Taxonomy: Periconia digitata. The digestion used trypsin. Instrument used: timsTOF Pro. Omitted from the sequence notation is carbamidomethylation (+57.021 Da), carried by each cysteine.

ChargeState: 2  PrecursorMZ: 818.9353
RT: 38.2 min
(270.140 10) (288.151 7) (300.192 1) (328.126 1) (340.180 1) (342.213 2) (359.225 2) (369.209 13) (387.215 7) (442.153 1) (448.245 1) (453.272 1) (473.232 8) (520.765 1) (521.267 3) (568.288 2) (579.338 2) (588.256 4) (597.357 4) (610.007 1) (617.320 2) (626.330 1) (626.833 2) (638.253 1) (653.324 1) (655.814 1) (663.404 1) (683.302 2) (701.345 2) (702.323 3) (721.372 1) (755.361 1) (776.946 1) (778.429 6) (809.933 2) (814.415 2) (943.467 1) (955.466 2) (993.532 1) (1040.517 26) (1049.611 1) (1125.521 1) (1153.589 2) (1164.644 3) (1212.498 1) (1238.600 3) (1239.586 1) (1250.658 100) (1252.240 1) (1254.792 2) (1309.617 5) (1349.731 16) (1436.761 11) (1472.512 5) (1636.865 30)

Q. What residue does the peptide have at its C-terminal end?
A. K, lysine.

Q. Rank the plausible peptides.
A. SISVPLPELLDPNDK (very high, 99%)

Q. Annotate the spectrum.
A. y4 = 473.232 | y5 = 588.256 | y6 = 701.345 | y7 = 814.415 | y8 = 943.467 | y9 = 1040.517 | y9++ = 520.765 | y10 = 1153.589 | y11 = 1250.658 | y12 = 1349.731 | y13 = 1436.761 | b3 = 288.151 | b4 = 387.215 | b6 = 597.357 | b10 = 1049.611 | b11 = 1164.644 | y11-NH3++ = 617.320 | b3-H2O = 270.140 | b4-H2O = 369.209 | b6-H2O = 579.338 | a4 = 359.225 | p-H2O++ = 809.933 | p = 1636.865 | internal ISV = 300.192 | internal DPND = 442.153 | internal PLPELL = 663.404

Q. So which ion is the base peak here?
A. The peak at m/z 1250.658 is the ion y11, which here means the last 11 residues (PLPELLDPNDK), charge 1+.